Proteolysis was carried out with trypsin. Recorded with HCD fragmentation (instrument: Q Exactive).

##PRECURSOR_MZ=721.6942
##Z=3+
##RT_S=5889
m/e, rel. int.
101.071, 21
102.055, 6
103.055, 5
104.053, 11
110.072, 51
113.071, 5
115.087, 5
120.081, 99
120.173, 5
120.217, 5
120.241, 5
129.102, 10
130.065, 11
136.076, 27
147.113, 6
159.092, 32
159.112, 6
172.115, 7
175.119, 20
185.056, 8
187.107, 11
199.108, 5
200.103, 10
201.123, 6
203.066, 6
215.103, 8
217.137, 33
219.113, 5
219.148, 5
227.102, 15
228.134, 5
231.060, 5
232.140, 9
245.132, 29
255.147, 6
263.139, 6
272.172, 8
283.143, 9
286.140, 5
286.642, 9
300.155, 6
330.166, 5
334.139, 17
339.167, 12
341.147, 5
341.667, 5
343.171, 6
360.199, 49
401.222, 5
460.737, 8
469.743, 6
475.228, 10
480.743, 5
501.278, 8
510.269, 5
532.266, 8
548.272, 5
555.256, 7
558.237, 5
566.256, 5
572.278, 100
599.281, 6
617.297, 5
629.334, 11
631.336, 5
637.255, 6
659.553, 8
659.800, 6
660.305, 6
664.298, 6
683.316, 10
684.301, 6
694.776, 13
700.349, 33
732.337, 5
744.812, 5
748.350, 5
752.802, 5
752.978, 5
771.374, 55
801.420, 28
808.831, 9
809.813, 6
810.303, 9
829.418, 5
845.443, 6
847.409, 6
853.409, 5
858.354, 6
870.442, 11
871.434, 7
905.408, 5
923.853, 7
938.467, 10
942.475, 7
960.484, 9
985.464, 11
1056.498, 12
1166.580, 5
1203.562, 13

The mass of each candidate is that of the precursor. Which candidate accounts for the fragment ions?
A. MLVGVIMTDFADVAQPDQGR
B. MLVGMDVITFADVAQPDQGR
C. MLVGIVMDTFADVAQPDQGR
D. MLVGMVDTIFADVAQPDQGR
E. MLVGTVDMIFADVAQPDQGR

D, i.e. MLVGMVDTIFADVAQPDQGR. Looking at matched b and y ions, we get 16 for A, 16 for B, 15 for C, 18 for D and 16 for E.

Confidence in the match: 99%
Explained peaks: {"imm. Q": 101.071, "imm. M": 104.053, "imm. F": 120.081, "y_1": 175.119, "int VD-CO": 187.107, "int AQ": 200.103, "int VD": 215.103, "a_2": 217.137, "int FA": 219.113, "y_2": 232.140, "b_2": 245.132, "int ADV": 286.140, "y_5++": 286.642, "int DTI": 330.166, "int FAD": 334.139, "int QPD": 341.147, "y_6-H2O++": 341.667, "y_3-NH3": 343.171, "y_3": 360.199, "b_4": 401.222, "y_4": 475.228, "b_5": 532.266, "y_5-NH3": 555.256, "y_5": 572.278, "b_6": 631.336, "y_6-NH3": 683.316, "y_6": 700.349, "y_7": 771.374, "b_8": 847.409, "y_8-NH3": 853.409, "y_8": 870.442, "b_9-H2O": 942.475, "b_9": 960.484, "y_9": 985.464, "y_10": 1056.498, "y_11": 1203.562}